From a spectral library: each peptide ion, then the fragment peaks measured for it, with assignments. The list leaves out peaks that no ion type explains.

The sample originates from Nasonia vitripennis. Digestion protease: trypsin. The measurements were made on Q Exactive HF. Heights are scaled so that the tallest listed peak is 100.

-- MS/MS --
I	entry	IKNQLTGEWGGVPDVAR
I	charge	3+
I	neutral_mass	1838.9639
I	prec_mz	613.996
#m/z | rel. int. (%) | assignment
141.066 | 1 | internal TG-H2O
158.092 | 5 | y1-NH3
159.077 | 3 | internal TG
159.091 | 28 | Imm-W
175.119 | 12 | y1
185.091 | 2 | internal PD-CO
187.071 | 2 | internal GE
197.128 | 2 | internal VP
213.087 | 4 | internal PD
215.138 | 2 | internal LT
242.186 | 2 | b2
243.107 | 5 | internal NQ
254.149 | 1 | internal GVP
279.155 | 30 | y5(2+)
288.119 | 3 | internal TGE
301.128 | 2 | internal WGG
312.154 | 3 | internal VPD
345.224 | 21 | y3
356.192 | 4 | internal NQL
400.199 | 2 | internal WGGV
460.251 | 11 | y4
470.233 | 4 | y9-NH3(2+)
540.277 | 4 | y5-NH3
557.303 | 100 | y5
656.367 | 4 | y6
713.395 | 18 | y7
770.416 | 37 | y8
867.459 | 2 | b8-NH3
884.490 | 8 | b8
956.493 | 7 | y9
1184.601 | 7 | b11
Assignment confidence: firm